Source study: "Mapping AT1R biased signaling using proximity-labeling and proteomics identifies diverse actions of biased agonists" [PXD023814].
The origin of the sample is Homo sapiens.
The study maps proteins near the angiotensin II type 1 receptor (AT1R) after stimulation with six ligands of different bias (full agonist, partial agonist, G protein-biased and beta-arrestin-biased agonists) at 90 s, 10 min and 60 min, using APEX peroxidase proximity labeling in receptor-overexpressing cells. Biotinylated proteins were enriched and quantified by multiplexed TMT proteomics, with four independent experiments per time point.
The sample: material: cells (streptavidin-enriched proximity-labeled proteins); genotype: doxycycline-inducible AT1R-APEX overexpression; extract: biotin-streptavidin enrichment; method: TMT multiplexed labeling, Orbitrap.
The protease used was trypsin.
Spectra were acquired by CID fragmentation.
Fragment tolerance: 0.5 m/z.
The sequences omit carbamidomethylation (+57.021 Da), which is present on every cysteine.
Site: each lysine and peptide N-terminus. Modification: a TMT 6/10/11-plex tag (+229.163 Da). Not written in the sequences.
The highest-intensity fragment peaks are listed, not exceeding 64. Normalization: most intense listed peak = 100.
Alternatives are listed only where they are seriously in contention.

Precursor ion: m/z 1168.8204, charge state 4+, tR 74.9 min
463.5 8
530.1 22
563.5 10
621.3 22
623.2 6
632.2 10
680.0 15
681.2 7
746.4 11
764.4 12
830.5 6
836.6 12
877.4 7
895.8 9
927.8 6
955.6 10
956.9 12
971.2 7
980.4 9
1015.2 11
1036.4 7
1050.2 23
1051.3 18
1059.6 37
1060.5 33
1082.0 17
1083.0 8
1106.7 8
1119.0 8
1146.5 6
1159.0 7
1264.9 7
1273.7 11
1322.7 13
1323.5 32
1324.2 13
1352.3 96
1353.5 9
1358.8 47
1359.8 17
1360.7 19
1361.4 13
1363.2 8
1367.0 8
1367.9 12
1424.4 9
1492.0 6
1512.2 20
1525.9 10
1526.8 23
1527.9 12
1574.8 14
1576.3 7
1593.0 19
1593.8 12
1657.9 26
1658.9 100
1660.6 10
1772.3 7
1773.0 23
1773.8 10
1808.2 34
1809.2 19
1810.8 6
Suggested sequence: AFDEDEDDPYVPMRPGVATPLVSSSDYMPMAPQNVSASK
Match probability: 90%
Modifications: only the fixed ones
Elemental formula: C198[13C]8H317N47[15N]2O68S3
Mass error: +6.4 ppm
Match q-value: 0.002
Source protein: Insulin receptor substrate 4 (IRS4, O14654)
Stretches of unproven order: A1-D3, E4-V11, P15-V17, A18-V22, S25-M28, P29-M30, P32-V35, S36-A37, S38-K39
Annotation: y2 at 463.5, b3 at 563.5, y4 at 621.3, y11++ at 680.0, b13++ at 877.4, y15++ at 927.8, b14++ at 955.6, y17++ at 1015.2, y28+++ at 1050.2, y8 at 1059.6, b17++ at 1082.0, b19-H2O++ at 1159.0, b22++ at 1322.7, y11 at 1358.8, y11 iso1 at 1359.8, y27++ at 1525.9, b28++ at 1657.9, b30++ at 1772.3